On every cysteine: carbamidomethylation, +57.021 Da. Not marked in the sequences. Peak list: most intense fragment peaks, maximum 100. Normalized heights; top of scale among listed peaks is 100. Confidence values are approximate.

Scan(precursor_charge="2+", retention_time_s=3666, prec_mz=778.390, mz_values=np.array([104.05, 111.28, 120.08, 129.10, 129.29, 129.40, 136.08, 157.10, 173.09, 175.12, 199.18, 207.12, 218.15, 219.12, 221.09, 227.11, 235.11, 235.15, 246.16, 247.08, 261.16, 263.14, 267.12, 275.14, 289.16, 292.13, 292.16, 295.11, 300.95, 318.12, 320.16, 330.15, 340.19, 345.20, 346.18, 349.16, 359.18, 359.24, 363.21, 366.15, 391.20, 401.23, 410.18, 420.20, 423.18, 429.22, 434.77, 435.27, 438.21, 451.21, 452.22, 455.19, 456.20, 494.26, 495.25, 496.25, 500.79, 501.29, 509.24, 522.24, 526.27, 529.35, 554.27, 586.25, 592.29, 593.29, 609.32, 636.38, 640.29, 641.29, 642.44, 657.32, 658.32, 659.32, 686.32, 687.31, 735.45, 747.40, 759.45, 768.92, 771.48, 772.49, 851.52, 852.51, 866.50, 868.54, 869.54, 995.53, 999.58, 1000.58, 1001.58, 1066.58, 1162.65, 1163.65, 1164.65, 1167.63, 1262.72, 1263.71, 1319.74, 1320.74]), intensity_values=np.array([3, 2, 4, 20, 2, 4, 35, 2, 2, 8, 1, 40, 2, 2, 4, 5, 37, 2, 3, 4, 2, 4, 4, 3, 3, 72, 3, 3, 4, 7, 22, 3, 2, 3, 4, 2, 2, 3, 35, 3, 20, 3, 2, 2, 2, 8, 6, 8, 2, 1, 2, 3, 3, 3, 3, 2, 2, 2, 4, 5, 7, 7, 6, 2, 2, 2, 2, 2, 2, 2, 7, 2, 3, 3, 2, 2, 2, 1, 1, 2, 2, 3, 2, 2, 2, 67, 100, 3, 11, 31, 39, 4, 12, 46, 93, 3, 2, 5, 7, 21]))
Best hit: MDAATAEMVFSAIAK
ID confidence: 0.90
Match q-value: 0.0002
Protein's organism: Carnobacterium maltaromaticum
Order taken from the database: M1-D2, F10-I13, A14-K15
Ions assigned: 129.10 (y1-H2O), 318.12 (b3), 247.08 (b2), 120.08 (F immonium), 1066.58 (y10), 995.53 (y9), 1167.63 (y11), 104.05 (M immonium), 866.50 (y8), 636.38 (y6), 218.15 (y2), 735.45 (y7)
Looks chimeric with: AYGVYMPELGLLAR (2+), giving 175.12 (y1), 235.11 (b2), 246.16 (y2), 292.13 (b3), 391.20 (b4), 529.35 (y5), 554.27 (b5), 642.44 (y6), 771.48 (y7), 868.54 (y8), 999.58 (y9), 1162.65 (y10)

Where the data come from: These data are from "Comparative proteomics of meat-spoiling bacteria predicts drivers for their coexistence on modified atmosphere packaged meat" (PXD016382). The sample: material: bacterial cells; medium: meat simulation medium; time: exponential growth phase. Protease: trypsin. Which instrument and fragmentation? Q Exactive HF-X and HCD.